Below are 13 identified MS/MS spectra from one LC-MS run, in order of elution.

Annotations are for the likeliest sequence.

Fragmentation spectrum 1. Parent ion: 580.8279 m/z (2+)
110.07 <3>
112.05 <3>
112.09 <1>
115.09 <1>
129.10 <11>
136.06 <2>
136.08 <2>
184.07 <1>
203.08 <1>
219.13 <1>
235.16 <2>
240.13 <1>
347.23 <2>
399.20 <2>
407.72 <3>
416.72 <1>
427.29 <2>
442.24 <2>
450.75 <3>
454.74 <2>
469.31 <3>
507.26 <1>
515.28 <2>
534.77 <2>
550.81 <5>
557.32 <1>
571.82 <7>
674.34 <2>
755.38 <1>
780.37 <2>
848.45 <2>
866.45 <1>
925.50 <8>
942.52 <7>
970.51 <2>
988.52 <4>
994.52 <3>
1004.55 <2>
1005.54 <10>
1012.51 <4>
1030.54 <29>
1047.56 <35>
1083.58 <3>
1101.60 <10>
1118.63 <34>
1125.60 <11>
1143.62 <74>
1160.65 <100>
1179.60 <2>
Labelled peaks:
219.13 y2 +SL
347.23 y3 +K
848.45 y7
1004.55 y8 +R
469.31 b3 +RRR
407.72 b6^2 +ESE
942.52 b7 +K
515.28 b8^2 +S
674.34 y6-18
399.20 b6-17^2
925.50 b7-17
571.82 precursor-18^2
1160.65 precursor
112.09 R-17 immonium
Interpretation: RRRESEKSL (90%)
Cleavages seen: 6 of 8
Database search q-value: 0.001

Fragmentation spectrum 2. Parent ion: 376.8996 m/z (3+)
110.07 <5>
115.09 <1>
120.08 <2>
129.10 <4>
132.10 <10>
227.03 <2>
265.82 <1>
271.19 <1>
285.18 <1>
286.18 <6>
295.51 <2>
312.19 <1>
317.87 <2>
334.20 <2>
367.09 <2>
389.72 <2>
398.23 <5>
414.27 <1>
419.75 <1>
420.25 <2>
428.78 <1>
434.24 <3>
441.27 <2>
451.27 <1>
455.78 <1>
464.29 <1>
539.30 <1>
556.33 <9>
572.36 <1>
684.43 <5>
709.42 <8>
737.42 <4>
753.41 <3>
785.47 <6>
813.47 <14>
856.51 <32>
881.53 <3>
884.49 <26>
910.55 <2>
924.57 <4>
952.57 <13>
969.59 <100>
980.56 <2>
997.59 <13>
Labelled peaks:
132.10 y1 +L
556.33 b4
684.43 b5 +K
813.47 b6 +E
997.59 b8 +AI
539.30 b4-17
334.20 b5-17^2
398.23 b6-18^2
434.24 b7-17^2
980.56 b8-17
785.47 a6
969.59 a8
Interpretation: RRKDKEAIL (99%)
Cleavages seen: 4 of 8
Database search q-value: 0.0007

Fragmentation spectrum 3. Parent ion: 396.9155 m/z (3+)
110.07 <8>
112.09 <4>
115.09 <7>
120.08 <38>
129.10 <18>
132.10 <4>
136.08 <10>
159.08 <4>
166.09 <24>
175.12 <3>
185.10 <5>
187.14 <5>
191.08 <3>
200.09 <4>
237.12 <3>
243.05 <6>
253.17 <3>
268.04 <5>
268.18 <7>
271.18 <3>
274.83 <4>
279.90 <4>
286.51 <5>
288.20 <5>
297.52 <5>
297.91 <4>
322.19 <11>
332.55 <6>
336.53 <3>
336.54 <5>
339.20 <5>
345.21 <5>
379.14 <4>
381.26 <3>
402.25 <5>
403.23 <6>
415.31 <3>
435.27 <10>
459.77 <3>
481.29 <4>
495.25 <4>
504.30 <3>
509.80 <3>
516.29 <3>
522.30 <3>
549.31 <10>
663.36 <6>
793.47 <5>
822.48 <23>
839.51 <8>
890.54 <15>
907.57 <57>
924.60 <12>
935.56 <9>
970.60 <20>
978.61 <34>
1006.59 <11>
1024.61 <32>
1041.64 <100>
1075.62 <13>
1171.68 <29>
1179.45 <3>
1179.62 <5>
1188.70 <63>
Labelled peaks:
166.09 y1 +F
322.19 y2 +R
435.27 y3 +I
549.31 y4 +N
663.36 y5 +N
268.18 b2-17
381.26 b3-17
112.09 R-17 immonium
120.08 F immonium
Interpretation: KRLKNNIRF (90%)
Cleavages seen: 5 of 8
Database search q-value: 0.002

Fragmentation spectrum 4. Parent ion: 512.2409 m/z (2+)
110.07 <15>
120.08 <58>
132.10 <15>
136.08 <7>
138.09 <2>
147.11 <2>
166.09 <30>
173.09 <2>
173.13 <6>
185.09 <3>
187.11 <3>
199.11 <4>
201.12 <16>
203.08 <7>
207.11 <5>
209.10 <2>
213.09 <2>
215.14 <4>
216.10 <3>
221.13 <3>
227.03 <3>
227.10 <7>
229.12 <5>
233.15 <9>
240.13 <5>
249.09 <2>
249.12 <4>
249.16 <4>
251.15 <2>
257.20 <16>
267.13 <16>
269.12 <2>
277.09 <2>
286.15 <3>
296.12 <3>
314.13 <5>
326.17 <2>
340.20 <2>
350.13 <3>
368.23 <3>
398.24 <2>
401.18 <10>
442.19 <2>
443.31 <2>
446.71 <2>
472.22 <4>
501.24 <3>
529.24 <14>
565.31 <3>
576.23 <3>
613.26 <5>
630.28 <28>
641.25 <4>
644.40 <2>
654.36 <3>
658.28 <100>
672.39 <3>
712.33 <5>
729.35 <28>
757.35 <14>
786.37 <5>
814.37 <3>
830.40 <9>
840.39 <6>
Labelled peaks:
166.09 y1 +F
267.13 y2 +T
286.15 b2 +RE
401.18 b3 +D
472.22 b4 +A
529.24 b5 +G
658.28 b6 +E
757.35 b7 +V
249.12 y2-18
269.12 b2-17
641.25 b6-17
840.39 b8-18
501.24 a5
630.28 a6
729.35 a7
173.13 VT-28 internal
201.12 VT internal
229.12 EV internal
120.08 F immonium
Interpretation: REDAGEVTF (99%)
Cleavages seen: 7 of 8
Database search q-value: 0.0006

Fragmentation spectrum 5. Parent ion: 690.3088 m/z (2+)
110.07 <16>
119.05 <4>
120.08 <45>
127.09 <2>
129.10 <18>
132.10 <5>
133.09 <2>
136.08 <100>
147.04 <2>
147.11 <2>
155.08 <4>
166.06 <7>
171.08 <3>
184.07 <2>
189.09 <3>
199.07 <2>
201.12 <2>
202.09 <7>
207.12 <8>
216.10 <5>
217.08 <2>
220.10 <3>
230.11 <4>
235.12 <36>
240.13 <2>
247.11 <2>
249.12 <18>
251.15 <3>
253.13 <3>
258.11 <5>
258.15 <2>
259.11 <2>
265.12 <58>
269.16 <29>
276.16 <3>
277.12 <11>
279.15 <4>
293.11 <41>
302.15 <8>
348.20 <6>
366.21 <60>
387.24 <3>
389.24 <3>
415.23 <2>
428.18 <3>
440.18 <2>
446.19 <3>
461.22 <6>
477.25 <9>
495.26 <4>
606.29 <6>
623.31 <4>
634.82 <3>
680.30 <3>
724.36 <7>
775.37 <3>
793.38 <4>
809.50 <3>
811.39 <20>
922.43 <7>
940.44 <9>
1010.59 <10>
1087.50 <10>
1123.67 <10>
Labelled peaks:
132.10 y1 +L
269.16 y2 +H
366.21 y3 +P
495.26 y4 +E
623.31 y5 +Q
724.36 y6 +T
811.39 y7 +S
940.44 y8 +E
1087.50 y9 +F
293.11 b2 +YE
440.18 b3 +F
251.15 y2-18
348.20 y3-18
477.25 y4-18
606.29 y5-17
793.38 y7-18
922.43 y8-18
265.12 a2
171.08 ST-18 internal
189.09 ST internal
199.07 ES-18 internal
207.12 PH-28 internal
217.08 ES internal
230.11 TQ internal
235.12 PH internal
249.12 EF-28 internal
258.11 QE internal
259.11 EF-18 internal
277.12 EF internal
446.19 ESTQ internal
110.07 H immonium
120.08 F immonium
136.08 Y immonium
Interpretation: YEFESTQEPHL (99%)
Cleavages seen: 9 of 10
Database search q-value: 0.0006

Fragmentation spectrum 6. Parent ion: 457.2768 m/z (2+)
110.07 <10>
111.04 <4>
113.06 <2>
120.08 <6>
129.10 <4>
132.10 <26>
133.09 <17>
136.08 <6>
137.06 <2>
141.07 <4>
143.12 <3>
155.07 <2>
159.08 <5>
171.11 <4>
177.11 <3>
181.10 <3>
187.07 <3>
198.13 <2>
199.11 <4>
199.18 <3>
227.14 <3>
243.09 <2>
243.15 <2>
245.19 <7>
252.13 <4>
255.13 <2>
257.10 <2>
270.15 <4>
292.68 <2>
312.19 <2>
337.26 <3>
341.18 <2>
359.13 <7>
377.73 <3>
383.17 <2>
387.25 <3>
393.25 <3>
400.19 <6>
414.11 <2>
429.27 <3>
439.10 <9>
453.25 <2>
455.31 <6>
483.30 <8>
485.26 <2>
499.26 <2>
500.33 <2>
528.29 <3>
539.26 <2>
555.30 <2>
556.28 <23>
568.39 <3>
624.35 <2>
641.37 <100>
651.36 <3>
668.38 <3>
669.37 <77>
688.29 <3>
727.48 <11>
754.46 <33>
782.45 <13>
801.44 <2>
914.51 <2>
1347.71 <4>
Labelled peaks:
132.10 y1 +L
245.19 y2 +I
727.48 y7
187.07 b2 +GE
400.19 b4 +GR
499.26 b5 +V
556.28 b6 +G
669.37 b7 +I
782.45 b8 +I
383.17 b4-17
539.26 b6-17
651.36 b7-18
159.08 a2
528.29 a6
641.37 a7
754.46 a8
Interpretation: GEGRVGIIL (99%)
Cleavages seen: 6 of 8
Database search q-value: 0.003

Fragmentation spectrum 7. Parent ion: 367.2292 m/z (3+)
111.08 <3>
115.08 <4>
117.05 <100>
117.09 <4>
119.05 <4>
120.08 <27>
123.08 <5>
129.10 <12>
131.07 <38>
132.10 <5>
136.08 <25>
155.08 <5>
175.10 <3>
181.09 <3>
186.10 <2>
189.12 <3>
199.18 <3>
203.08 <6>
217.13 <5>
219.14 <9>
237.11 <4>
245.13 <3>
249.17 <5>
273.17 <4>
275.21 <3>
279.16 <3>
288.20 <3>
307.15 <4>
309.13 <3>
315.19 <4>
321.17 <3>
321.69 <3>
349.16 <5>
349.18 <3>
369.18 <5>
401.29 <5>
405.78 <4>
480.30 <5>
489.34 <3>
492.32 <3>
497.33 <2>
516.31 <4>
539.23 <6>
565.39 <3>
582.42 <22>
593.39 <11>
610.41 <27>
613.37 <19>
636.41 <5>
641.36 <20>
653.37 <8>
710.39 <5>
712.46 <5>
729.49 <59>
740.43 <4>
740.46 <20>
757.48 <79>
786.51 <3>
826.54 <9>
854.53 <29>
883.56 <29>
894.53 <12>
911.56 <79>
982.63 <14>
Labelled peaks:
189.12 y2 +VA
315.19 y9^3
497.33 b4
249.17 b4^2
610.41 b5 +L
757.48 b6 +F
854.53 b7 +P
911.56 b8 +G
480.30 b4-17
593.39 b5-17
740.46 b6-17
894.53 b8-17
582.42 a5
729.49 a6
826.54 a7
883.56 a8
120.08 F immonium
Interpretation: RRLALFPGVA (98%)
Cleavages seen: 6 of 9
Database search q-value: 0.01

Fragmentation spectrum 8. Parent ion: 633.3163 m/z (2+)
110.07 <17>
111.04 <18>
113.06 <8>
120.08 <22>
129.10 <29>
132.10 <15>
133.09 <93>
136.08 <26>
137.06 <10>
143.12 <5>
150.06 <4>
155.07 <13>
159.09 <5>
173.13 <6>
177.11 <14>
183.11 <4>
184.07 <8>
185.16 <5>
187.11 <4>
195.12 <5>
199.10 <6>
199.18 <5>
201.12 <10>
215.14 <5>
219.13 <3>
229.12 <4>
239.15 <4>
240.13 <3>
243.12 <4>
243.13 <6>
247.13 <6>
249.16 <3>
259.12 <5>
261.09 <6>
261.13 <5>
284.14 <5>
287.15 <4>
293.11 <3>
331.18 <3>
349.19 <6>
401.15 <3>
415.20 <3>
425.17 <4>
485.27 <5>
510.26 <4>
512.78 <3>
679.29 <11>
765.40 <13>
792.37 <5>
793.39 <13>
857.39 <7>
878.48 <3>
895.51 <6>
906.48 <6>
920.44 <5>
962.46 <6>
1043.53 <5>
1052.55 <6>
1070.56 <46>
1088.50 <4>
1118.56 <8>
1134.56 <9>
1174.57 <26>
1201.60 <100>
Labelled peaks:
132.10 y1 +L
247.13 y2 +D
679.29 b5
792.37 b6 +L
920.44 b7 +Q
510.26 b8^2 +V
229.12 y2-18
240.13 b2-18
136.08 Y immonium
Interpretation: KEEEYLQVDL (90%)
Cleavages seen: 5 of 9
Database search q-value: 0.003

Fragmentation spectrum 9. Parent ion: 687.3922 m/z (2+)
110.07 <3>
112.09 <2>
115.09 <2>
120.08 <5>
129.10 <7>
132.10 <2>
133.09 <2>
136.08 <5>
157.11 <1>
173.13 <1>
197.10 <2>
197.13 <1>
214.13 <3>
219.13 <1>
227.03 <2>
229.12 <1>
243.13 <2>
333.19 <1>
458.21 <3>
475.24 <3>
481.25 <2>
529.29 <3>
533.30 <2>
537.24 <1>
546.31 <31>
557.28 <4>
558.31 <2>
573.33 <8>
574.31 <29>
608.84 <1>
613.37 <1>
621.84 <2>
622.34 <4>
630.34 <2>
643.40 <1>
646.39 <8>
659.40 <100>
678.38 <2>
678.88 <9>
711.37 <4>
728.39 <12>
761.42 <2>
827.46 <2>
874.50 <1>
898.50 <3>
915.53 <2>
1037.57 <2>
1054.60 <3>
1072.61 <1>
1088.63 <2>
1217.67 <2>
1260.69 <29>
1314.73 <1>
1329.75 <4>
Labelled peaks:
132.10 y1 +L
219.13 y2 +S
646.39 y6
761.42 y7 +D
874.50 y8 +I
1088.63 y10 +TL
1217.67 y11 +E
613.37 b5
728.39 b6 +D
827.46 b7 +V
898.50 b8 +A
1054.60 b9 +R
621.84 b11^2 +TS
711.37 b6-17
1037.57 b9-17
678.88 precursor-17^2
112.09 R-17 immonium
Interpretation: RETLIDVARTSL (99%)
Cleavages seen: 10 of 11
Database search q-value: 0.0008

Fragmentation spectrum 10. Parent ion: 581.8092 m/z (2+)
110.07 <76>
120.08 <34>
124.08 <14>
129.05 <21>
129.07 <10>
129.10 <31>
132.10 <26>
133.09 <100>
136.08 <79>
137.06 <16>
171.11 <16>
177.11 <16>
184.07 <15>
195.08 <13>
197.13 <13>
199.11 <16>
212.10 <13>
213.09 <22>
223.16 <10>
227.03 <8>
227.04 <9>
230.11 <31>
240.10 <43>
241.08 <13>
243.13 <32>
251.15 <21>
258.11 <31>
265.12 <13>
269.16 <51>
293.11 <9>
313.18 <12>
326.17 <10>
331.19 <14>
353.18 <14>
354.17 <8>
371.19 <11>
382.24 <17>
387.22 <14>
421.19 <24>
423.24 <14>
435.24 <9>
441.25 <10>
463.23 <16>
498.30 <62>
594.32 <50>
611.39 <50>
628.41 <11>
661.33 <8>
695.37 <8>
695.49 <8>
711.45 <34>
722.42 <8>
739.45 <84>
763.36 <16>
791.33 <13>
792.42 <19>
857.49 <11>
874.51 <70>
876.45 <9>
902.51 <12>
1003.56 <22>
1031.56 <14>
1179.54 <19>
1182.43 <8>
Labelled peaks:
132.10 y1 +L
269.16 y2 +H
382.24 y3 +L
594.32 y5 +PD
695.37 y6 +T
792.42 y7 +P
258.11 b2 +QE
371.19 b3 +L
251.15 y2-18
240.10 b2-18
241.08 b2-17
353.18 b3-18
354.17 b3-17
763.36 b7-18
876.45 b8-18
230.11 a2
326.17 PDL internal
463.23 PDLH internal
661.33 PTPDLH internal
110.07 H immonium
Interpretation: QELPTPDLHL (99%)
Cleavages seen: 7 of 9
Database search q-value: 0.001

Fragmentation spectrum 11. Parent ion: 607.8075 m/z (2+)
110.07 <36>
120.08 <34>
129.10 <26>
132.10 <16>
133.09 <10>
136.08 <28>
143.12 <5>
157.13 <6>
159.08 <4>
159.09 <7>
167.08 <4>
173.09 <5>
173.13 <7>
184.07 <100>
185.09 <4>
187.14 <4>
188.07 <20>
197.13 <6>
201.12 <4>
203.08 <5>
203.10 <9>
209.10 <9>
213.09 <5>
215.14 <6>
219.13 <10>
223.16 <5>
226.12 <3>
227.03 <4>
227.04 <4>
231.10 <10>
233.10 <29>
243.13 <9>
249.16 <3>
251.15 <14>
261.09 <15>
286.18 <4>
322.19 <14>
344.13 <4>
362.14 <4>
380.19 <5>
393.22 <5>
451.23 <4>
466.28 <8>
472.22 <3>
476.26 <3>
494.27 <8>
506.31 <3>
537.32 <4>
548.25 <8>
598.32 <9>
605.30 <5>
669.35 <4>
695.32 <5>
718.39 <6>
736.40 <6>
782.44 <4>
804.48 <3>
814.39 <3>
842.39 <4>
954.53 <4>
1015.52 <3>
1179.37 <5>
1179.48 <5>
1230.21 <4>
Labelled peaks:
132.10 y1 +L
219.13 y2 +S
598.32 y5 +HLE
669.35 y6 +A
782.44 y7 +L
954.53 y9 +TA
261.09 b2 +ME
362.14 b3 +T
201.12 y2-18
344.13 b3-18
233.10 a2
286.18 TAL internal
322.19 LAH internal
380.19 HLE internal
393.22 ALAH internal
451.23 AHLE internal
110.07 H immonium
Interpretation: METALAHLESL (99%)
Cleavages seen: 7 of 10
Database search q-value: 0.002

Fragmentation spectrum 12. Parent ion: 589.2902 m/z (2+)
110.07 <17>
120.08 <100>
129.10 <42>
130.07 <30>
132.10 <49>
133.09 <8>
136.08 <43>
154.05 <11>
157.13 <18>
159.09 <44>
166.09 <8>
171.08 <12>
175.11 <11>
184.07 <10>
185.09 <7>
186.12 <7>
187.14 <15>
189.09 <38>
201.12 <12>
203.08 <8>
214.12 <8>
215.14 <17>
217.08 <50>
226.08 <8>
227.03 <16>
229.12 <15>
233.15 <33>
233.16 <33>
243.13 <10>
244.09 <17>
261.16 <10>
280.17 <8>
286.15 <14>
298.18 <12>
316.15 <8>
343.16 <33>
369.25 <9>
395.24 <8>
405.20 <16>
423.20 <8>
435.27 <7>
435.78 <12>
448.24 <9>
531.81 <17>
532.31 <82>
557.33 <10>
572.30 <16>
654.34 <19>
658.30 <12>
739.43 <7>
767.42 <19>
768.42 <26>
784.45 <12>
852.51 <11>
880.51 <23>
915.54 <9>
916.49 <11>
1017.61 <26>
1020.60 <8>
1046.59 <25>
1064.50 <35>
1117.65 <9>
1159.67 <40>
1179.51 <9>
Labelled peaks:
132.10 y1 +L
233.15 y2 +T
217.08 b2 +SE
316.15 b3 +V
658.30 b6 +ENV
215.14 y2-18
189.09 a2
159.09 W immonium
Interpretation: SEVENVWTTL (99%)
Cleavages seen: 5 of 9
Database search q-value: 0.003

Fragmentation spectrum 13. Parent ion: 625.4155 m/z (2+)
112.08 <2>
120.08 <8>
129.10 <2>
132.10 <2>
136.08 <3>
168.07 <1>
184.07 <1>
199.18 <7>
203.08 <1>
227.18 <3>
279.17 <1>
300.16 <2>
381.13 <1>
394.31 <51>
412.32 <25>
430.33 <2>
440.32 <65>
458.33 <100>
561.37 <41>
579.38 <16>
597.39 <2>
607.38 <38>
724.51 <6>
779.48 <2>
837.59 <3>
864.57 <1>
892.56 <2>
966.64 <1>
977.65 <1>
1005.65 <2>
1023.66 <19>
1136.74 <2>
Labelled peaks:
132.10 y1 +L
724.51 y6
837.59 y7 +L
966.64 y8 +E
1023.66 y9 +G
1136.74 y10 +L
227.18 b2 +LL
779.48 b7
892.56 b8 +L
1005.65 b9 +L
199.18 a2
864.57 a8
977.65 a9
Interpretation: LLGELPRLLLL (90%)
Cleavages seen: 9 of 10
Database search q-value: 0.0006

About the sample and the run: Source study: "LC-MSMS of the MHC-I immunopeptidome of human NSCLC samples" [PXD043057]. This sample is of Homo sapiens origin. The sample: material: lung tumor tissue; clinical group: non-small cell lung carcinoma; extract: MHC class I immunoprecipitation (W6/32), eluted peptides. There was no protease digestion in this experiment. Instrument | orbitrap.